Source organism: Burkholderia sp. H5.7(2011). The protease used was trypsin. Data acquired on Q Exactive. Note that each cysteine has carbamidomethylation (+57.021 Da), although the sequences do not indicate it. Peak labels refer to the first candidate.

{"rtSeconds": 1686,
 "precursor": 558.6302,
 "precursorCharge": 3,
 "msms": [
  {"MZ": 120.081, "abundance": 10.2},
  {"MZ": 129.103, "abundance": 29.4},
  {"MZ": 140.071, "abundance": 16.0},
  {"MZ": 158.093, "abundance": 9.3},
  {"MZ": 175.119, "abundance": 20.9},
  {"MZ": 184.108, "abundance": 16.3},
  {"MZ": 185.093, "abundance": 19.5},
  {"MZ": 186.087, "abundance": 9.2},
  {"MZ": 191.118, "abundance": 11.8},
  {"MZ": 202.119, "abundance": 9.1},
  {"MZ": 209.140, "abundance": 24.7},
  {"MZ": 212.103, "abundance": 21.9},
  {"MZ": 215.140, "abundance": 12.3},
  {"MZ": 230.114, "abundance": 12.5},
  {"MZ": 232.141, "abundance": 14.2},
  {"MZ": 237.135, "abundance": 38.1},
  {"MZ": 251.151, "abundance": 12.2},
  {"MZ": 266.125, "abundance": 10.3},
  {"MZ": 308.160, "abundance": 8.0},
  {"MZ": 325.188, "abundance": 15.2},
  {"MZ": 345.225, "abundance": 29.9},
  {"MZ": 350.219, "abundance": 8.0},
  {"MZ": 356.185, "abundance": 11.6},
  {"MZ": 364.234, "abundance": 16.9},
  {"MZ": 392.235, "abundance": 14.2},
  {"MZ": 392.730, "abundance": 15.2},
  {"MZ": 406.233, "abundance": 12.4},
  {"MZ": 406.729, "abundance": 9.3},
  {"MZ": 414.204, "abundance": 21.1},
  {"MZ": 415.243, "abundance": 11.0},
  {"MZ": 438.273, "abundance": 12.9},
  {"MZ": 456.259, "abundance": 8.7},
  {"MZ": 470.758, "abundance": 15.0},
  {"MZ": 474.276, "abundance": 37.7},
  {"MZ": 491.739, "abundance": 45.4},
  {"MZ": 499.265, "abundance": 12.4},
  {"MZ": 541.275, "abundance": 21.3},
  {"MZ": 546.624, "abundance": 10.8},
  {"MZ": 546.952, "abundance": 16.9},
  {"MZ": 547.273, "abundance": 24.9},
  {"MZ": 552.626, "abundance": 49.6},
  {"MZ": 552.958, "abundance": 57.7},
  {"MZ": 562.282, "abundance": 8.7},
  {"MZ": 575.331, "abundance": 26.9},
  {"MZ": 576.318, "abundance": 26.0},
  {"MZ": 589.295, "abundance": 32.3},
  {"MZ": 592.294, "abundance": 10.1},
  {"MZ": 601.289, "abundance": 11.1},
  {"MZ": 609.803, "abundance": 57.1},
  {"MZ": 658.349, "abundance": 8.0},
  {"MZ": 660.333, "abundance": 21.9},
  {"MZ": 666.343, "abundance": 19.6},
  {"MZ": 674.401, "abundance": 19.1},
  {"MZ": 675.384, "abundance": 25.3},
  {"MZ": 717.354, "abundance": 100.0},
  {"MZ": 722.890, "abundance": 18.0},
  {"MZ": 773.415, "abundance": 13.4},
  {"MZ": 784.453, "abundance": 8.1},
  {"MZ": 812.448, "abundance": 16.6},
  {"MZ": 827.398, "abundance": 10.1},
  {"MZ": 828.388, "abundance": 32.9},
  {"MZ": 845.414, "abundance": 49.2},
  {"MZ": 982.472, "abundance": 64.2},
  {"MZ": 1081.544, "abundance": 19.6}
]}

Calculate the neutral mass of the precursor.
First m/z − 1.00728, then × 3: 1672.869 Da.

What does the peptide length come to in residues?
Residues: 15.

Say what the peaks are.
175.119 -> y1 | 232.141 -> y2 | 345.225 -> y3 | 589.295 -> y5 | 660.333 -> y6 | 717.354 -> y7 | 845.414 -> y8 | 982.472 -> y9 | 491.739 -> y9^2 | 1081.544 -> y10 | 541.275 -> y10^2 | 609.803 -> y11^2 | 666.343 -> y12^2 | 722.890 -> y13^2 | 773.415 -> y14^2 | 230.114 -> b2 | 415.243 -> b7^2 | 158.093 -> y1-17 | 456.259 -> y4-18 | 827.398 -> y8-18 | 828.388 -> y8-17 | 414.204 -> y8-18^2 | 601.289 -> y11-17^2 | 212.103 -> b2-18 | 325.188 -> b3-18 | 438.273 -> b4-18 | 575.331 -> b5-18 | 576.318 -> b5-17 | 674.401 -> b6-18 | 675.384 -> b6-17 | 812.448 -> b7-17 | 406.233 -> b7-18^2 | 406.729 -> b7-17^2 | 470.758 -> b8-17^2 | 499.265 -> b9-17^2 | 592.294 -> b11-17^2 | 202.119 -> a2 | 552.626 -> p-18^3 | 552.958 -> p-17^3 | 186.087 -> internal-QG | 209.140 -> internal-HV-28 | 215.140 -> internal-TL | 237.135 -> internal-HV | 251.151 -> internal-IH | 266.125 -> internal-HQ | 350.219 -> internal-IHV | 364.234 -> internal-LIH

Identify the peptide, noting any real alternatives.
QTLIHVHQGADELGR
Est. probability: 99%

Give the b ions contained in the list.
b2 and b7.

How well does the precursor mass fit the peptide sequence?
The error is +2.5 ppm, given a calculated m/z of 558.6288.